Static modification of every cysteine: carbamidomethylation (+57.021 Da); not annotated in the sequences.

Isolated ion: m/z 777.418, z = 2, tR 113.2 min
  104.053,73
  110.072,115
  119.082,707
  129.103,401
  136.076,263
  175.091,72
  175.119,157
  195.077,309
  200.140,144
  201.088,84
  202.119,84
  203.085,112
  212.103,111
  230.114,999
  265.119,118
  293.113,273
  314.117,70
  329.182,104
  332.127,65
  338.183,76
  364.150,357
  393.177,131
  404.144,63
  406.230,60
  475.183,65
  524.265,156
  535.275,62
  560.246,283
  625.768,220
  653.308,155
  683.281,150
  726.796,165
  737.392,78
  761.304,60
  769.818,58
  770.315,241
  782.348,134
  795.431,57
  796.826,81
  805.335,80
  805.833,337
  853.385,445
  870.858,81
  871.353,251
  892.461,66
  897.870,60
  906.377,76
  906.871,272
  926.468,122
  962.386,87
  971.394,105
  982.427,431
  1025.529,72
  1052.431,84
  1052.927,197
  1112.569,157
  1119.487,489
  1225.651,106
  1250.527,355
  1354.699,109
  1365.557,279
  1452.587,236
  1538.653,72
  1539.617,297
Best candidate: AKELSVMFIETSAK
Conf.: 0.90
PTMs: none; Elemental formula: C69H116N16O22S; Calculated monoisotopic mass: 1552.8171 Da; Intensity explained: 12%; From protein: Ras-related protein Rab-6B (RAB6B, Q9NRW1); Residues: 145-158; Protein's organism: Homo sapiens; Residues the ladder does not order: A1-K2, F8-I9, T11-K14
Ions assigned: imm M (104.053); y1-H2O (129.103); b2 (200.140); b3 (329.182); y4 (406.230); y5 (535.275); y7 (795.431); y8 (926.468); y9 (1025.529); y10 (1112.569); y11 (1225.651); y12 (1354.699)
Probable co-eluting peptide: TQYEAMASSNMHEAEEWYR, 3+, precursor 778.33. Ions: y1 (175.119); b2 (230.114); y2 (338.183); b3 (393.177); y3 (524.265); y4 (653.308); y5 (782.348); y6 (853.385); y7 (982.427); y8 (1119.487); y9 (1250.527)

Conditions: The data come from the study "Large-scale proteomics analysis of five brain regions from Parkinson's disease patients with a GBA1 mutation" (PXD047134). Sample from Homo sapiens. Experimental condition: material: brain tissue; clinical group: idiopathic Parkinson's disease. Digestion enzyme: trypsin. MS2 spectra: HCD, acquired on Q Exactive HF.